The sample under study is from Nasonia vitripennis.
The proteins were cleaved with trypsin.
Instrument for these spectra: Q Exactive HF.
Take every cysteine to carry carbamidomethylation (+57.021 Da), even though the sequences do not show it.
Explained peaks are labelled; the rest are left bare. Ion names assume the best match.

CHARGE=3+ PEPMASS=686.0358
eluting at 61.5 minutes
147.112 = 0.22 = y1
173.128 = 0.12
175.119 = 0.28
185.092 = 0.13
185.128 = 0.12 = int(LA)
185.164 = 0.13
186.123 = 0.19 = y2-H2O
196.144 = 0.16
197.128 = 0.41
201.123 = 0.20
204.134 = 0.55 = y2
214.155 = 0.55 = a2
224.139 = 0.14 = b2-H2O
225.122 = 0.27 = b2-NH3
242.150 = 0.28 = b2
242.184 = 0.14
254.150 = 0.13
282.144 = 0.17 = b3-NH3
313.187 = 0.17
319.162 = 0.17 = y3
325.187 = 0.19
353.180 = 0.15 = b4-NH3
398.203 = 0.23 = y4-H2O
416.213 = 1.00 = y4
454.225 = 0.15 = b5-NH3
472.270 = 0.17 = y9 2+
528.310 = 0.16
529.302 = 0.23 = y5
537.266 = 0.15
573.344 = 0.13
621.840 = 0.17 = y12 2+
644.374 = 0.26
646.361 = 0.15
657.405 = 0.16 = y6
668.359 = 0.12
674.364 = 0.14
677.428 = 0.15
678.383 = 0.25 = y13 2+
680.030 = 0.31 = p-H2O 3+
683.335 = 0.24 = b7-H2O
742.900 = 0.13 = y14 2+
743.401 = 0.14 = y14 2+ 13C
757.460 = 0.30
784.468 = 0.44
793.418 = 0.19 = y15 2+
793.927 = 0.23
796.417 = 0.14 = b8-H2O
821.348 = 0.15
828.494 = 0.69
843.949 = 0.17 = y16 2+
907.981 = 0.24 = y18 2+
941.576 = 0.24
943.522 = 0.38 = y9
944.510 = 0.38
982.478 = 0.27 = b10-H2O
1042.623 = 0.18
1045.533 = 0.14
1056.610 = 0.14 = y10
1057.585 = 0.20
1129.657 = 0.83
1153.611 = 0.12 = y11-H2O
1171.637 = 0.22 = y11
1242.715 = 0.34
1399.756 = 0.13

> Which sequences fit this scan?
{"QLGATTELADLGTQKLPN[Deamidated]GK": "near certain"}

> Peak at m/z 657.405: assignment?
mz=657.405; ion=y6; description=the last 6 residues (KLPNGK), charge 1+